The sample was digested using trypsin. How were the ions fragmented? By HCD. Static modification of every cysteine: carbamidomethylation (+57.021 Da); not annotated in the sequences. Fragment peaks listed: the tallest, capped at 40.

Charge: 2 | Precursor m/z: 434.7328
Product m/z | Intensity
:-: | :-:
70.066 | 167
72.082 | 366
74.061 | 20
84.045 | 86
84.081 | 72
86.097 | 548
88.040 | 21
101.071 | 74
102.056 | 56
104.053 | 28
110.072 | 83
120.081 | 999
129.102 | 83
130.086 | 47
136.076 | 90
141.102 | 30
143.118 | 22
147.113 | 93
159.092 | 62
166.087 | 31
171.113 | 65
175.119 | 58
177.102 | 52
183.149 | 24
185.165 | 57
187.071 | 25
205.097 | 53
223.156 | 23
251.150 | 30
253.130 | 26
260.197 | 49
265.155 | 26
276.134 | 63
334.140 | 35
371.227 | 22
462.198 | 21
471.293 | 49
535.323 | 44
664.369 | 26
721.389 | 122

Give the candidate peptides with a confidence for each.
1. FGEFQLK, 0.99

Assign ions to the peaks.
y1 = 147.11, y2 = 260.20, y4 = 535.32, y5 = 664.37, y6 = 721.39, b2 = 205.10, b3 = 334.14, y1-H2O = 129.10, y1-NH3 = 130.09, y3-NH3 = 371.23, a2 = 177.10, internal-GE = 187.07, internal-FQ = 276.13, internal-GEFQ = 462.20, immonium E-H2O = 84.05, immonium K-NH3 = 84.08, immonium L/I = 86.10, immonium Q = 101.07, immonium E = 102.06, immonium F = 120.08

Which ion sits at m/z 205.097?
At m/z 205.097: b2, corresponding to the first 2 residues (FG), charge 1+.